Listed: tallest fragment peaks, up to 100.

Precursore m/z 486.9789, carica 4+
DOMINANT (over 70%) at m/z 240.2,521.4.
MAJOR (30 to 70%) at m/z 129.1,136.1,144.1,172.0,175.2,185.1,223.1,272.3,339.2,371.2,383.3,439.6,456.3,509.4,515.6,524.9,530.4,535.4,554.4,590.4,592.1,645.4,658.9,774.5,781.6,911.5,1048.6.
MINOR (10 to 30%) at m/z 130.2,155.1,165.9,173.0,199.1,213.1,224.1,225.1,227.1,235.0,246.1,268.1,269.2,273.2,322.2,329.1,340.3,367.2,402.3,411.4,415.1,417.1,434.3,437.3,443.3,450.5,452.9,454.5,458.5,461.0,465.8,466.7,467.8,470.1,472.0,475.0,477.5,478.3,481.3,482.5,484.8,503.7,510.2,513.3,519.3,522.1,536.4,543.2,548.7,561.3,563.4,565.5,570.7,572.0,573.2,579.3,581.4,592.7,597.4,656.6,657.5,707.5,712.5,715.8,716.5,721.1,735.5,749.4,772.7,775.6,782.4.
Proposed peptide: [+43.0058]-QLVMNHMHHEDQQVR
Match confidence: 0.55
Observed mass: 1943.886 Da
Annotated peaks: 175.2 [y1], 402.3 [y3], 530.4 [y4], 645.4 [y5], 774.5 [y6], 911.5 [y7], 456.3 [y7(2+)], 1048.6 [y8], 524.9 [y8(2+)], 590.4 [y9(2+)], 658.9 [y10(2+)], 715.8 [y11(2+)], 781.6 [y12(2+)], 521.4 [y12(3+)], 554.4 [y13(3+)], 592.1 [y14(3+)], 513.3 [y4-NH3], 367.2 [b3-NH3], 749.4 [b6-NH3], 144.1 [a1], 775.6 [y6 iso1]

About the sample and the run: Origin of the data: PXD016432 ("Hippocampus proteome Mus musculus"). The sample material stems from Mus musculus. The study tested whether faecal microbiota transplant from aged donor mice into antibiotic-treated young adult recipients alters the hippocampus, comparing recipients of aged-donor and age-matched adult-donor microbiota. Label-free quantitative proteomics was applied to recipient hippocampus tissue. The proteins underwent trypsin digestion. Tandem mass spectra were obtained on Orbitrap Fusion ETD by means of HCD fragmentation. Expect fragment mass errors of up to 0.5 m/z.